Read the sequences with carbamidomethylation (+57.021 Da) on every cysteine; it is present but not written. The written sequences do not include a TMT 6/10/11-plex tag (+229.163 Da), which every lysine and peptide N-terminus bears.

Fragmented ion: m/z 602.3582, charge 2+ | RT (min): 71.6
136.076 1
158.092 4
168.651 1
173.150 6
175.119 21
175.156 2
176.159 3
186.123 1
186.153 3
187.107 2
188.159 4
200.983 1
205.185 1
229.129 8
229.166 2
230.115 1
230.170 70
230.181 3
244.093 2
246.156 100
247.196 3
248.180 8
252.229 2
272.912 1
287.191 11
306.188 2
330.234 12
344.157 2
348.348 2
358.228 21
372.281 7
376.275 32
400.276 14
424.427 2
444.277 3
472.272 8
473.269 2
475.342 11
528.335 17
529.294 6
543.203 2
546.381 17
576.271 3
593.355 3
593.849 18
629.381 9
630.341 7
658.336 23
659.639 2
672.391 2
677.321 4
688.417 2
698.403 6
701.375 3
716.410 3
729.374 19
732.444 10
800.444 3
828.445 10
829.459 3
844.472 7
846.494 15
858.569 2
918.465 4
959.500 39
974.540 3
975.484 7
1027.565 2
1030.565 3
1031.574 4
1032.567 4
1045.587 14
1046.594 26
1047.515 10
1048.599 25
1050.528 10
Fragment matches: 376.275 y1 +K | 475.342 y2 +V | 546.381 y3 +A | 732.444 y5 +GE | 846.494 y6 +N | 358.228 b1 +Q | 472.272 b2 +N | 529.294 b3 +G | 658.336 b4 +E | 729.374 b5 +A | 828.445 b6 +V | 829.459 y6-NH3 | 330.234 a1 | 444.277 a2 | 630.341 a4 | 701.375 a5 | 800.444 a6 | 593.355 p-H2O++ | 593.849 p-NH3++ | 230.170 whole tag
Top hit: QNGEAVK (confidence 99%)
Modifications: only the fixed ones; Formula: C46[13C]8H92N12[15N]2O16; Share of listed intensity explained: 41%; Backbone bonds with an ion: 6 of 6; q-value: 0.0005

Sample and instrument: Species of origin: Homo sapiens. Experimental condition: material: lung tissue; clinical group: never-smoker lung adenocarcinoma without EGFR or ALK alteration; extract: tryptic peptides, high-pH reversed-phase fraction, global proteome; fraction: 6. The digestion used trypsin. The fragmentation method was HCD, and the measurements were made on Q Exactive.